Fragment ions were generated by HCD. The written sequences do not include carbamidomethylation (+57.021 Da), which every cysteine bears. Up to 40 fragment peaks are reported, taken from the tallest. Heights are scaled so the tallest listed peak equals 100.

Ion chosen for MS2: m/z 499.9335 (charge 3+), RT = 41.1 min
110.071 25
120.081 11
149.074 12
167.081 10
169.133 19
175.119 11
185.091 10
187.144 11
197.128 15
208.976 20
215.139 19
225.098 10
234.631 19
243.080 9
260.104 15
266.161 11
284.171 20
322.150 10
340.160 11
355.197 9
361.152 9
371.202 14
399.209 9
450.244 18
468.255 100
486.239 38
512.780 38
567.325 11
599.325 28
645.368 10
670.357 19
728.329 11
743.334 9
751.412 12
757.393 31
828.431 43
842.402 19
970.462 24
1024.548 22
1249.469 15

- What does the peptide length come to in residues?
  Residues: 14.

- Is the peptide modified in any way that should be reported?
  None to report.

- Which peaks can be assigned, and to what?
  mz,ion
175.12,y1
399.21,y3
486.24,y4
599.33,y5
757.39,y7
1024.55,y10
512.78,y10^2
260.10,b2
361.15,b3
670.36,b6
828.43,b8
243.08,b2-NH3
355.20,int PVAS
110.07,immonium H

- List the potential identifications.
  1. MQTLPVASALSSHR: almost certain, 99%

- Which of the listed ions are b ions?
  b2, b3, b6 and b8.

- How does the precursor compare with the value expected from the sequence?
  The error is +1.1 ppm relative to the theoretical m/z of 499.9329.

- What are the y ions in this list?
  y1, y3, y4, y5, y7 and y10.

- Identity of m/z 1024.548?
  m/z 1024.548 = y10; the last 10 residues (PVASALSSHR), charge 1+.